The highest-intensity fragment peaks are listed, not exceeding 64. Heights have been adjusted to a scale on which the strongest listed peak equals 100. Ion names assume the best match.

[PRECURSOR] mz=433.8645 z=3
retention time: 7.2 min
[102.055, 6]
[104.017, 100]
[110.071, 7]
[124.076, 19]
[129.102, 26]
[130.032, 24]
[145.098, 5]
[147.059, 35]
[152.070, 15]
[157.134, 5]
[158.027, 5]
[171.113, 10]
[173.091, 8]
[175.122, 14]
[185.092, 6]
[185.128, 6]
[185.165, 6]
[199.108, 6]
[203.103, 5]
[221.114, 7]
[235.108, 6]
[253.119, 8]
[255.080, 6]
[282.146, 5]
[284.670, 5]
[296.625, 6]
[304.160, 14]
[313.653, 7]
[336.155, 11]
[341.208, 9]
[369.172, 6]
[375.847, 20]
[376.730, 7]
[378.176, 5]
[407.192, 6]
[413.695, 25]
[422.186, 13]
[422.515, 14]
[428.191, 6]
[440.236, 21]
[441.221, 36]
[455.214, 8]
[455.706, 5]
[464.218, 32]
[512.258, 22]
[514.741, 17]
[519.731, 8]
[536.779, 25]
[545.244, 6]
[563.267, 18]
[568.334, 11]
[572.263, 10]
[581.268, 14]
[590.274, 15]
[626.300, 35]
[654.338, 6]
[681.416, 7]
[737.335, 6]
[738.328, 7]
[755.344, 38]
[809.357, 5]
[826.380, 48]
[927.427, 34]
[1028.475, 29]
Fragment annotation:
  175.122 y1
  304.160 y2
  441.221 y3
  221.114 y3²⁺
  512.258 y4
  626.300 y5
  313.653 y5²⁺
  755.344 y6
  378.176 y6²⁺
  826.380 y7
  413.695 y7²⁺
  927.427 y8
  464.218 y8²⁺
  1028.475 y9
  514.741 y9²⁺
  563.267 y10²⁺
  375.847 y10³⁺
  545.244 b5
  737.335 y6-H2O
  369.172 y6-H2O²⁺
  809.357 y7-NH3
  455.214 y8-H2O²⁺
  455.706 y8-NH3²⁺
  147.059 a1
  428.191 precursor-NH3³⁺
  145.098 int. TA-CO
  171.113 int. PT-CO
  173.091 int. TA
  185.092 int. TT-H2O
  199.108 int. PT
  203.103 int. TT
  102.055 immonium E
  110.071 immonium H
Peptide call: C(pam)PTTAENAHER 90%
Error: +3.3 ppm; Bonds covered: 10 of 10; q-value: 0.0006; Protein's organism: Akkermansia muciniphila; Stretches of unproven order: none

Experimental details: The sample was sourced from Akkermansia muciniphila ATCC BAA-835. Conditions of this sample: strain: MucT (ATCC BAA-835); material: cells; medium: basal medium; treatment: vehicle control; time: 12 h. Digestion protease: trypsin. Mass spectrometer: Orbitrap Exploris 480. Fragmentation method: HCD.